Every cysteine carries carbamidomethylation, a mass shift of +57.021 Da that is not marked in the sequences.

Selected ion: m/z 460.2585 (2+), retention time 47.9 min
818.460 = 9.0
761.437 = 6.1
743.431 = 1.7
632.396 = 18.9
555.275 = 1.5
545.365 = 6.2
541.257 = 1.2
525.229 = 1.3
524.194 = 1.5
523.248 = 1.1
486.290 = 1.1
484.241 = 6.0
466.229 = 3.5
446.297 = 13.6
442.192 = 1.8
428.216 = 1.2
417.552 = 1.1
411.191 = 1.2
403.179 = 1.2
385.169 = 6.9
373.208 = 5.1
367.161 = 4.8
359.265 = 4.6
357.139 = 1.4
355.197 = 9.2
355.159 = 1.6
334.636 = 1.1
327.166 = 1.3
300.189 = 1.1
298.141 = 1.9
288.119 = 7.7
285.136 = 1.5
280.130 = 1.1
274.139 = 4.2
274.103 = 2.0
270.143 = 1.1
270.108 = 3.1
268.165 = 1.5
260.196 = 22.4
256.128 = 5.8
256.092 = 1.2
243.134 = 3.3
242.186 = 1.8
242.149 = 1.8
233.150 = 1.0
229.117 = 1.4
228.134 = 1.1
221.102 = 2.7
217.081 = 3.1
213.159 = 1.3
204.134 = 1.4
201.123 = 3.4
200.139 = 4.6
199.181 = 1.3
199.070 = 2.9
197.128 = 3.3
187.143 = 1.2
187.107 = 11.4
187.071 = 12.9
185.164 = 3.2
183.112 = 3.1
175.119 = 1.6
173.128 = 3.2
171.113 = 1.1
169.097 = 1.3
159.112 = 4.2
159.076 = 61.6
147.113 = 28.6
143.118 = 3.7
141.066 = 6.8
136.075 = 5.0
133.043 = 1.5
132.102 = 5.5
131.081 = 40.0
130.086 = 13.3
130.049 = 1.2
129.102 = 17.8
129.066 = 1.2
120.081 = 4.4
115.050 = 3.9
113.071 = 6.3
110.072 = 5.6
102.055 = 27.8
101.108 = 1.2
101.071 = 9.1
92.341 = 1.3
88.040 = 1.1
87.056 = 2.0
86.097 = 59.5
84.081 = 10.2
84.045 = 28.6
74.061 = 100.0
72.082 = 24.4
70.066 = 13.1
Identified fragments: 147.11: y1 | 260.20: y2 | 359.27: y3 | 446.30: y4 | 545.37: y5 | 632.40: y6 | 761.44: y7 | 818.46: y8 | 159.08: b2 | 288.12: b3 | 129.10: y1-H2O | 130.09: y1-NH3 | 242.19: y2-H2O | 743.43: y7-H2O | 141.07: b2-H2O | 270.11: b3-H2O | 357.14: b4-H2O | 74.06: a1 | 131.08: a2 | 159.11: SV-CO internal | 169.10: SV-H2O internal | 185.16: VI-CO internal | 187.07: GE internal | 187.11: SV internal | 199.07: ES-H2O internal | 213.16: VI internal | 217.08: ES internal | 256.09: GES-H2O internal | 256.13: SVS-H2O internal | 274.10: GES internal | 274.14: SVS internal | 300.19: SVI internal | 373.21: SVSV internal | 403.18: ESVS internal | 72.08: imm V | 84.05: imm E-H2O | 84.08: imm K-NH3 | 86.10: imm L/I | 101.11: imm K | 102.06: imm E
Assignment: TGESVSVIK, probable
Modifications: none
Precursor mass error: +0.3 ppm
Cleavages seen: 8 of 8
Observed mass: 918.502 Da
Residues whose order the peaks leave open: none

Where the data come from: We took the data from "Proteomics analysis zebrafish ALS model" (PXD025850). This one is from Danio rerio. Larvae lysed, TCA/acetone precipitation, urea, DTT reduction, iodoacetamide alkylation, trypsin digestion, C18 ZipTip cleanup; Easy-nLC II nanoLC on C18 column coupled to Q Exactive, data-dependent top17, 140 min gradient. Digested with trypsin. The instrument was Q Exactive.